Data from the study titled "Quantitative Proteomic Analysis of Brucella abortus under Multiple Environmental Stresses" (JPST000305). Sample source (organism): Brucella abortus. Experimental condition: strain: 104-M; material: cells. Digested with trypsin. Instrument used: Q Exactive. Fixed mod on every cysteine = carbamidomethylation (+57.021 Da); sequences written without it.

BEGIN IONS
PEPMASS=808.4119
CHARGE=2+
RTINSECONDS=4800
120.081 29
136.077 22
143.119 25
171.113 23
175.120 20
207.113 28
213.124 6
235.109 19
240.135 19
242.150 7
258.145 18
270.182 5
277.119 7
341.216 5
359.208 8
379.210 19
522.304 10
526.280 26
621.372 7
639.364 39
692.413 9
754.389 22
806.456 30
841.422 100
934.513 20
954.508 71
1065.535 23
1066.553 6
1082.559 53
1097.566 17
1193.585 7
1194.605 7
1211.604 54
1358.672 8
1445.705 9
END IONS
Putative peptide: GLSFEQLSDIFGFR
How sure: 99%
Close rivals: none found
Molecular formula: C75H110N18O22; Monoisotopic mass: 1614.8042 Da; Precursor mass error: +3.1 ppm; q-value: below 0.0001; From protein: GTP pyrophosphokinase rsh (rsh, Q57E90); Taxon: Brucella abortus; Order not shown by the fragments: G1-L2, G12-F13
Fragment annotation:
y1 +R	175.120
y3 +GF	379.210
y4 +F	526.280
y5 +I	639.364
y6 +D	754.389
y7 +S	841.422
y8 +L	954.508
y9 +Q	1082.559
y10 +E	1211.604
y11 +F	1358.672
y12 +S	1445.705
b2 +GL	171.113
b3 +S	258.145
y9-NH3	1065.535
y10-H2O	1193.585
b3-H2O	240.135
a2	143.119
int(SF-CO)	207.113
int(SF)	235.109
int(QL)	242.150
int(FE)	277.119
Imm-F	120.081
Probably mixed in: LGVALQGLSIAETAYQNAVIYAR, charge 3, m/z 807.78; its peaks: b3 270.182, y4 522.304, y5 621.372, y6 692.413, y7 806.456, y8 934.513